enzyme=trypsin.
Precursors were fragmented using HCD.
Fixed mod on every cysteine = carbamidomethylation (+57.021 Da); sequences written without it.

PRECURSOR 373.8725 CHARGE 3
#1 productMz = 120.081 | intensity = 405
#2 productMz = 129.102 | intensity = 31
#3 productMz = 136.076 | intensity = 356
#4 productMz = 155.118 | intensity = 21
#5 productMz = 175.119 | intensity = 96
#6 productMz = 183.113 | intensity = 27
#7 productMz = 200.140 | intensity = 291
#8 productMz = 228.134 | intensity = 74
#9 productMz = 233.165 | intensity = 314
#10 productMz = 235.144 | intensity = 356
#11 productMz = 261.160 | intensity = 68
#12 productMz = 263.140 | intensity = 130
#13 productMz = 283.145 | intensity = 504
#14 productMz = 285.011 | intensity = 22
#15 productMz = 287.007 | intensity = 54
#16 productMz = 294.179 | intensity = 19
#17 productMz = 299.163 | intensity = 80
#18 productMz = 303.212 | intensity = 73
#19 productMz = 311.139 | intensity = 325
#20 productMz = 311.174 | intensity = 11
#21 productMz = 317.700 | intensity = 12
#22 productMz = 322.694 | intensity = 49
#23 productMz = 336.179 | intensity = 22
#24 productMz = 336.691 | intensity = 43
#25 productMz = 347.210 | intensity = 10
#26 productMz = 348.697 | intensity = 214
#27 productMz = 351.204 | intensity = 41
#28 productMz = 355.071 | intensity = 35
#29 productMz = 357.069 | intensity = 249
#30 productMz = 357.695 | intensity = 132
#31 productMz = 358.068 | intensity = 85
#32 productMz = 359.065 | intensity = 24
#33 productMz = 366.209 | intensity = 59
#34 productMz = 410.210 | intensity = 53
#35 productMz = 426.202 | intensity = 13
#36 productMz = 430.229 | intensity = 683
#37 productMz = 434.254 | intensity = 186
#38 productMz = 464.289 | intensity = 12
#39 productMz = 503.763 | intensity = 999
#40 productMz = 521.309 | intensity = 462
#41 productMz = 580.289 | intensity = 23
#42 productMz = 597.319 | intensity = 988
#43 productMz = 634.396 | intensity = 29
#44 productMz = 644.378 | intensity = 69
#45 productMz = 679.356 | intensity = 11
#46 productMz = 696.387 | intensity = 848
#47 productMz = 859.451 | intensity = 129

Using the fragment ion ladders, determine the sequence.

The precursor appears at m/z 373.8725 with charge 3+; its neutral mass is 1118.596 Da.

y-ion series, C-terminus onward, starting at 19.018 (water plus a proton):
y1 175.119: +156.101 = R
y2 303.212: +128.093 = K
y3 434.254: +131.042 = M
y4 597.319: +163.065 = Y
y5 696.387: +99.068 = V
y6 859.451: +163.064 = Y
How far from the last y ion to MH+? 260.15 = a gap that could be F + L/I

Reading, N- to C-terminus: [260.15]YVYMKR (unresolved stretches are given as masses).

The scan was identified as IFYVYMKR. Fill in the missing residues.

The gap of 260.15 is IF, calculated 260.152.
Total: 1118.595 Da calculated, 1118.596 Da from the precursor.

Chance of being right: 0.99
Fragment ions:
120.081: immonium F
136.076: immonium Y
175.119: y1
233.165: a2
235.144: internal YV-CO
261.160: b2
263.140: internal YV
283.145: internal FY-CO
299.163: y4++
303.212: y2
311.139: internal FY
336.179: y7+++
348.697: y5++
410.210: internal FYV
426.202: internal YVY
430.229: y6++
434.254: y3
503.763: y7++
580.289: y4-NH3
597.319: y4
679.356: y5-NH3
696.387: y5
859.451: y6